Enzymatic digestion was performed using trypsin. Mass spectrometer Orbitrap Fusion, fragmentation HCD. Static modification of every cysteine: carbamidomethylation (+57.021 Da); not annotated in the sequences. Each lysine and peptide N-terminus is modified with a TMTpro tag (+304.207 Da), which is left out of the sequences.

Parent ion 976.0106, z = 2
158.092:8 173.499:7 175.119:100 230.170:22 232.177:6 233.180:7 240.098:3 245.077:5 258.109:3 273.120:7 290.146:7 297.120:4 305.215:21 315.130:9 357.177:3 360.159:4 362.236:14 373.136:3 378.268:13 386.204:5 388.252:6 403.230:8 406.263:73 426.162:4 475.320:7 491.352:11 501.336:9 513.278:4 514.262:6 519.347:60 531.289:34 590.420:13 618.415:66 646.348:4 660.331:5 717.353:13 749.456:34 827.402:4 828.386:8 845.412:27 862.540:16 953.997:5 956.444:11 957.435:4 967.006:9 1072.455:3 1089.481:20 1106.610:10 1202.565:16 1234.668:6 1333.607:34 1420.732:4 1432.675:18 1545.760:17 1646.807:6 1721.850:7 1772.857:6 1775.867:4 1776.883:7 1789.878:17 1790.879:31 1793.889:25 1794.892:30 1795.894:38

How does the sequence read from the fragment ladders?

Precursor m/z = 976.0106, charge = 2+, neutral mass = 1950.007 Da.

y ions in order from the C-terminus, measured from water plus a proton (19.018):
y1 175.119: +156.101 = R
y2 290.146: +115.027 = D
y3 403.230: +113.084 = L/I
y4 531.289: +128.059 = Q
y5 660.331: +129.042 = E
y6 717.353: +57.022 = G
y7 845.412: +128.059 = Q
y9 1089.481: +244.069 = a gap, perhaps D + E, or M(+15.99) + P
y10 1202.565: +113.084 = L/I
y11 1333.607: +131.042 = M
y12 1432.675: +99.068 = V
y13 1545.760: +113.085 = L/I
Difference between MH+ and the last y ion: 405.25 = T with the terminal +304.21

b series, N-terminal end first, starting from the mass of a proton (1.007):
b1 406.263: +405.256 = T with the terminal +304.21
b2 519.347: +113.084 = L/I
b3 618.415: +99.068 = V
b4 749.456: +131.041 = M
b5 862.540: +113.084 = L/I
b7 1106.610: +244.070 = a gap, perhaps D + E, or M(+15.99) + P
b8 1234.668: +128.058 = Q
b 1420.732: +186.064 = a gap, perhaps W, or A + D, or E + G

Reading, N- to C-terminus: TLVML<244.070>QGEQLDR (unresolved stretches are given as masses). Mass does not tell L from I, so L stands for either.

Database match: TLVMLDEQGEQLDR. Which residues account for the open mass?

Gap 244.070 -> DE (244.070)
Its calculated mass is 1950.005 Da, and the precursor gives 1950.007.

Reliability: 0.99
Assignments: 158.092 = y_1-NH3; 175.119 = y_1; 240.098 = internal EQ-H2O; 245.077 = internal DE; 258.109 = internal EQ; 273.120 = y_2-NH3; 290.146 = y_2; 297.120 = internal EQG-H2O; 305.215 = cleaved tag; 315.130 = internal EQG; 357.177 = internal QLD; 360.159 = internal MLD; 373.136 = internal DEQ; 378.268 = a_1; 386.204 = y_3-NH3; 403.230 = y_3; 406.263 = b_1; 491.352 = a_2; 501.336 = b_2-H2O; 513.278 = y_4-H2O; 514.262 = y_4-NH3; 519.347 = b_2; 531.289 = y_4; 590.420 = a_3; 618.415 = b_3; 660.331 = y_5; 717.353 = y_6; 749.456 = b_4; 827.402 = y_7-H2O; 828.386 = y_7-NH3; 845.412 = y_7; 862.540 = b_5; 956.444 = y_8-H2O; 957.435 = y_8-NH3; 967.006 = precursor-H2O²⁺; 1072.455 = y_9-NH3; 1089.481 = y_9; 1106.610 = b_7; 1202.565 = y_10; 1234.668 = b_8; 1333.607 = y_11; 1420.732 = b_10; 1432.675 = y_12; 1545.760 = y_13